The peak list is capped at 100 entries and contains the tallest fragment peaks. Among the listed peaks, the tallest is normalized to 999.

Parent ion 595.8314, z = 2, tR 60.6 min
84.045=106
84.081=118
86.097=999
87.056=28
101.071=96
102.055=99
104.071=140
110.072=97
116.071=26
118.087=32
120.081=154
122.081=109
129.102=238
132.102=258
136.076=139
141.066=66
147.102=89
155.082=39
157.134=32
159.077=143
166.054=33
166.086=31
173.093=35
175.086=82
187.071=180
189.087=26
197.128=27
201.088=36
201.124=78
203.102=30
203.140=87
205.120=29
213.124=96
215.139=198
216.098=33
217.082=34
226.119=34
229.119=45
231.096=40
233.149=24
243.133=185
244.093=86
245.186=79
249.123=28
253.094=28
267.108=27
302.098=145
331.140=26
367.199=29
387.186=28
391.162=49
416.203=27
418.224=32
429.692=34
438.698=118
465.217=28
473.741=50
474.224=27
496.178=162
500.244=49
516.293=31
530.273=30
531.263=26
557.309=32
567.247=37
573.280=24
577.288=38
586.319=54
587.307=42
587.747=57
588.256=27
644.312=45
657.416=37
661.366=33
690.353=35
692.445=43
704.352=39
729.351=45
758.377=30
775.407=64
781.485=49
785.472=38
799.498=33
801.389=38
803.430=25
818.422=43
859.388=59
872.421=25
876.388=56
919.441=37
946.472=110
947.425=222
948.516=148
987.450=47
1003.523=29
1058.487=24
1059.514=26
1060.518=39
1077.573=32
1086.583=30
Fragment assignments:
- 132.10: y1
- 245.19: y2
- 657.42: y5
- 785.47: y6
- 948.52: y7
- 1077.57: y8
- 243.13: b2
- 690.35: b5
- 818.42: b6
- 946.47: b7
- 473.74: b7++
- 530.27: b8++
- 801.39: b6-NH3
- 215.14: a2
- 587.31: prec-NH3++
- 84.05: imm. E-H2O
- 86.10: imm. L/I
- 101.07: imm. Q
- 102.06: imm. E
- 136.08: imm. Y
Candidate: LEYQRQQLL (0.99)
Mods: none; Formula: C53H87N15O16; Theoretical neutral mass: 1189.6455 Da; Share of listed intensity explained: 38%; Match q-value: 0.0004; Protein match: SWI/SNF complex subunit SMARCC2 (SMARCC2, Q8TAQ2); Position in protein: 920-928; Precursor neutral mass: 1189.648 Da; Order not fixed by the main ion series: none

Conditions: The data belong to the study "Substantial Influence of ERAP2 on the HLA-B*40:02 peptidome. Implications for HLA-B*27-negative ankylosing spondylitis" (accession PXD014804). Sampled organism(s): Homo sapiens. Experimental condition: strain: HMy2.C1R transfected with HLA-B*40:02; material: B lymphoblastoid cells; extract: HLA class I-bound peptides (W6/32 immunoaffinity, acid elution). No protease was used to prepare these peptides. Spectra were acquired by HCD fragmentation; the instrument was Q Exactive.